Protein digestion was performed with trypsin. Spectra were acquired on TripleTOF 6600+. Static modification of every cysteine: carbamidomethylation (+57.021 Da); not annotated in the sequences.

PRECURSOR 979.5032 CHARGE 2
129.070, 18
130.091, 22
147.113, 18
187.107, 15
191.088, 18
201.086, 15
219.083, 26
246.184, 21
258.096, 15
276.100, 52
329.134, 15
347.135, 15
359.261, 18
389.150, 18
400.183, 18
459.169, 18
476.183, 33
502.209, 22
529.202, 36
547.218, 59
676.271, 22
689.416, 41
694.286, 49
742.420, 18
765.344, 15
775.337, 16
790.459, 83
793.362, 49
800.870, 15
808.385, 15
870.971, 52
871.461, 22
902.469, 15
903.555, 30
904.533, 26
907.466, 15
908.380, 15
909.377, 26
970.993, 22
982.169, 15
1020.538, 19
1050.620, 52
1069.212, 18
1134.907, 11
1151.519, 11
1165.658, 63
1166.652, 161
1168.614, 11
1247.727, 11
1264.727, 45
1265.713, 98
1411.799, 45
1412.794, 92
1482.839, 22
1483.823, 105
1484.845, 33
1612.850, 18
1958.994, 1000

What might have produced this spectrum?
1. SMGAEAFVDFLTSKDLVK | 99%

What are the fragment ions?
147.113  y1
191.088  a2
219.083  b2
246.184  y2
276.100  b3
329.134  b4-H2O
347.135  b4
359.261  y3
389.150  int(MGAE)
476.183  b5
529.202  b6-H2O
547.218  b6
676.271  b7-H2O
689.416  y6
694.286  b7
775.337  b8-H2O
790.459  y7
793.362  b8
903.555  y8
908.380  b9
970.993  prec-NH3^2
1050.620  y9
1165.658  y10
1264.727  y11
1411.799  y12
1482.839  y13

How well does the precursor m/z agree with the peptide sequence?
Using the theoretical m/z of 979.5006, one obtains an error of +2.6 ppm.

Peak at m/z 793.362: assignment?
The peak at m/z 793.362 is assigned to b8, which represents the first 8 residues (SMGAEAFV), charge 1+.

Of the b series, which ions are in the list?
b2, b3, b4, b5, b6, b7, b8 and b9.